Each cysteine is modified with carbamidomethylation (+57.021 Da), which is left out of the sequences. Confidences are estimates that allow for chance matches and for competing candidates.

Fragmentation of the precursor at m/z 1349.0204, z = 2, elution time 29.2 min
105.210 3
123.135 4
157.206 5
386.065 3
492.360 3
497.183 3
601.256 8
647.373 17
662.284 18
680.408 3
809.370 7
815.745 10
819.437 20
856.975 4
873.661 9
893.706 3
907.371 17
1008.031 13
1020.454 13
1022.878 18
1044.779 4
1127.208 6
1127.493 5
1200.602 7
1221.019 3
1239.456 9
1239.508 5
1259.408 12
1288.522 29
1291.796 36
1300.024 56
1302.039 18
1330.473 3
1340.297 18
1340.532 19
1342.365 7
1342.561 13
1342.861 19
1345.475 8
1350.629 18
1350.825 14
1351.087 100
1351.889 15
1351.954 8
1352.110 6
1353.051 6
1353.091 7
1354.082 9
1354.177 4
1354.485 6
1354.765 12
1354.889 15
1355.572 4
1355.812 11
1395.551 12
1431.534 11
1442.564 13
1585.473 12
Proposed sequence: FGESEEVEMEVES(+79.97)DEEDDKQEK
ID confidence: 0.60
Could also be: anything else 0.40
Neutral mass: 2696.026 Da
What each peak is:
907.37	b8
1020.45	y8
1300.02	parent-H3PO4^2
1395.55	b12
1431.53	y11

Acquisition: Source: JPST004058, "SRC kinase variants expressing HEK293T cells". Taxonomy: Homo sapiens. The sample: strain: HEK293T; material: cell lysate; extract: TiO2 phosphopeptide enrichment. Peptides were generated by digestion with trypsin.